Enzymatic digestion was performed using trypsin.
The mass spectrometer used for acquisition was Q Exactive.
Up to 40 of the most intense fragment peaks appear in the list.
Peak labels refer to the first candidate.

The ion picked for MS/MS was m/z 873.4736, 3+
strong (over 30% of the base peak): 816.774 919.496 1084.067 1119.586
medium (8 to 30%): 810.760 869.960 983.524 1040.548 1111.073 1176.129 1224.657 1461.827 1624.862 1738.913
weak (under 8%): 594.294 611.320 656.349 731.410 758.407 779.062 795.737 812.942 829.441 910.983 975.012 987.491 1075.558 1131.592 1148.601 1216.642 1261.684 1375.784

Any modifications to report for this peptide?
Modifications to report: none.

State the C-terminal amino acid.
Lysine, i.e. K.

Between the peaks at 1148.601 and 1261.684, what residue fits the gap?
A difference of 113.083 is observed; it matches leucine or isoleucine (L/I), residue mass 113.084.

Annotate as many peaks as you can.
* 758.407 = y7
* 829.441 = y8 +A
* 1148.601 = y10 +YR
* 1261.684 = y11 +I
* 1461.827 = y13 +SL
* 731.410 = y13(2+)
* 1624.862 = y14 +Y
* 812.942 = y14(2+)
* 1738.913 = y15 +N
* 869.960 = y15(2+)
* 919.496 = y16(2+) +V
* 983.524 = y17(2+) +Q
* 1040.548 = y18(2+) +N
* 1084.067 = y19(2+) +S
* 1119.586 = y20(2+) +A
* 1176.129 = y21(2+) +L
* 1224.657 = y22(2+) +P
* 816.774 = y22(3+)
* 1131.592 = y10-NH3
* 910.983 = y16-NH3(2+)
* 975.012 = y17-NH3(2+)
* 1075.558 = y19-NH3(2+)
* 1111.073 = y20-NH3(2+)
* 611.320 = int(PLASNQ)

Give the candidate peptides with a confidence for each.
* GIPLASNQVNYSLIYRAPEQTGVK | 99%